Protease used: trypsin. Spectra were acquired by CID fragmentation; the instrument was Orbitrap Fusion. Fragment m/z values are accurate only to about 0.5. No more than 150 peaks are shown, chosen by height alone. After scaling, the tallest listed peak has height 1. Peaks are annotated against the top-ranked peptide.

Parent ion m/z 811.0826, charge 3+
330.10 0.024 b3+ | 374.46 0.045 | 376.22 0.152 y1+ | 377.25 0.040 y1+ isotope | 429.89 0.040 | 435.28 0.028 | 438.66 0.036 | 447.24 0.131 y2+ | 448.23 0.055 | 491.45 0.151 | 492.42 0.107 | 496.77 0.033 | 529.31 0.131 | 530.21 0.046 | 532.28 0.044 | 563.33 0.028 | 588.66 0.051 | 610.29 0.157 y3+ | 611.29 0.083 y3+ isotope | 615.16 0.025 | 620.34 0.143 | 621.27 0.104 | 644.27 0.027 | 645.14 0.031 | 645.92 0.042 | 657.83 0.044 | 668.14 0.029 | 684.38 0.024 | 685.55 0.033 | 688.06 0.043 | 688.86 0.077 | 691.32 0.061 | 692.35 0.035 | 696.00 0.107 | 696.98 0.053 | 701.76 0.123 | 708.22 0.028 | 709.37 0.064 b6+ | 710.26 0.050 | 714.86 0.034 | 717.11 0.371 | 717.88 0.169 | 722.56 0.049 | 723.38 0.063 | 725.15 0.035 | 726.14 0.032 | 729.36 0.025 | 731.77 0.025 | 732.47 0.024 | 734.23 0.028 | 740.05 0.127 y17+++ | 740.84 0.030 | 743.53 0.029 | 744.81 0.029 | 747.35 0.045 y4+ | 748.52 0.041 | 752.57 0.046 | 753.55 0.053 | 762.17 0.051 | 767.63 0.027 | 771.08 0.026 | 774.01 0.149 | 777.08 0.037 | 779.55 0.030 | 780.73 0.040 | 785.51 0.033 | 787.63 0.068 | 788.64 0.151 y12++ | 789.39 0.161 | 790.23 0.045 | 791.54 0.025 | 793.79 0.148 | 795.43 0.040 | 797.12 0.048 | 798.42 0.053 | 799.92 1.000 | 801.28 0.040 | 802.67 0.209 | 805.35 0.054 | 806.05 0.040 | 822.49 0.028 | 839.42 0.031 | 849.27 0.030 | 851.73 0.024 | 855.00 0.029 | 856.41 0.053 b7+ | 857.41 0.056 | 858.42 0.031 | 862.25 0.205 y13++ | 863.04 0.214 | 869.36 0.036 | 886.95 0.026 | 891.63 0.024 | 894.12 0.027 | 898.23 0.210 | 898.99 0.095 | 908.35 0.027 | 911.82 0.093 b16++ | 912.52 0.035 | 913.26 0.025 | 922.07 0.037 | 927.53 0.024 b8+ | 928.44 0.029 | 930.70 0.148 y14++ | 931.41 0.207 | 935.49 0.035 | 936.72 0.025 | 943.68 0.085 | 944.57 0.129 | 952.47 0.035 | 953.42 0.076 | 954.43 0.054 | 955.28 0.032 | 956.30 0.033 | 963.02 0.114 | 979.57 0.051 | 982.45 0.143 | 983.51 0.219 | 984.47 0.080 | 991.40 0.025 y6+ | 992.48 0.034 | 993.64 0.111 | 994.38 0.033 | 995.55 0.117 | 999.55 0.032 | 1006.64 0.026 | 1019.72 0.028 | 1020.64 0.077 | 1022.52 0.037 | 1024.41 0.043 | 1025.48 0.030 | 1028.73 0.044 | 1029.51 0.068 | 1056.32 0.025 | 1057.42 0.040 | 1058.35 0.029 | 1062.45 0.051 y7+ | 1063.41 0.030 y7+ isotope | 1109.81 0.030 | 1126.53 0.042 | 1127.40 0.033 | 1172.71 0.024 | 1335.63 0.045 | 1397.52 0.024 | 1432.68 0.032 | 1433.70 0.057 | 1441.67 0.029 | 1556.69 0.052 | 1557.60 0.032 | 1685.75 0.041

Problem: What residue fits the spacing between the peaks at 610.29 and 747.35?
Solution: Difference 137.06, in line with histidine (H) (residue mass 137.06).

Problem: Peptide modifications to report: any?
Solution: Reportable modification: yes; a TMT 6/10/11-plex tag on K19.

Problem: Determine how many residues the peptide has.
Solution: A total of 19 residues.

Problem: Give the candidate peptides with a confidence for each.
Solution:
#1 ITDLEHFAESLIADEHYAK(tmt) | firm, 99%

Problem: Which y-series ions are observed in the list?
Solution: y1, y2, y3, y4, y6, y7, y12, y13, y14 and y17.

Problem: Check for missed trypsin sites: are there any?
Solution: Missed sites: 0.

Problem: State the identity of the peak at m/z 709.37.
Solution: m/z: 709.37 | Ion: b6+ | Description: the first 6 residues (ITDLEH), charge 1+

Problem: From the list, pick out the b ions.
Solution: b3, b6, b7, b8 and b16.